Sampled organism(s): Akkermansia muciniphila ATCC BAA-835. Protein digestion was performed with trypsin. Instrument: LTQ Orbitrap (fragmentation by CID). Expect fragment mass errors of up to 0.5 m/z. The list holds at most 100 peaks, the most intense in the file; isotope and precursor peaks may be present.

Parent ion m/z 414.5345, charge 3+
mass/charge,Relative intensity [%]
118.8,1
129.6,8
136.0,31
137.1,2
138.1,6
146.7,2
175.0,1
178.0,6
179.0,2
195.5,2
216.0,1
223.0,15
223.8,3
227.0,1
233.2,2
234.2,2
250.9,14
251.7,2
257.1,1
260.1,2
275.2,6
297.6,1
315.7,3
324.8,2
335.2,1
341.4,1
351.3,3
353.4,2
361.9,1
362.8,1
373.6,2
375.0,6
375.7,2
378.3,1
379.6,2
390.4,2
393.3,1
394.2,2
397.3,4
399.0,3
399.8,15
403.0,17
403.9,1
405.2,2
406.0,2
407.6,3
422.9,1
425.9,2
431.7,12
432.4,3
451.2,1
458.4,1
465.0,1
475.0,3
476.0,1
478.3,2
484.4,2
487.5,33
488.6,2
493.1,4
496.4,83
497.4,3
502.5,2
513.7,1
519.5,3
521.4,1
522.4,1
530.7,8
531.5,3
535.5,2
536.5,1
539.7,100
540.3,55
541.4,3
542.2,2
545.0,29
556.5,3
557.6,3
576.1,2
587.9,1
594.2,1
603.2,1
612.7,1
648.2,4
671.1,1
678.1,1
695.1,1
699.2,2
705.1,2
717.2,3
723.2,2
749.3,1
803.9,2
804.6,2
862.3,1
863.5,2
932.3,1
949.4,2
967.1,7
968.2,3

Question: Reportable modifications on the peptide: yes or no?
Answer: None to report.

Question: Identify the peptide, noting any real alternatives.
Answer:
#1 YSELTEEDKK, 99%

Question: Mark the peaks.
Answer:
136.0: imm. Y
138.1: y2 2+
223.0: a2
250.9: b2
275.2: y2
324.8: y5 2+
375.0: y6 2+
431.7: y7 2+
493.1: b4
496.4: y8 2+
530.7: y9-H2O 2+
539.7: y9 2+
648.2: y5
723.2: b6

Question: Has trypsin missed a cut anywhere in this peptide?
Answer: 1 missed: after K9.

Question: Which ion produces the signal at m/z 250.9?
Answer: The ion observed at m/z 250.9 is b2. It represents the first 2 residues (YS), charge 1+.

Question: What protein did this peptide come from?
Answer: Chaperone protein DnaK (dnaK, B2UKV6), residues 77 to 86.

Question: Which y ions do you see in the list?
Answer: y2, y5, y6, y7, y8 and y9.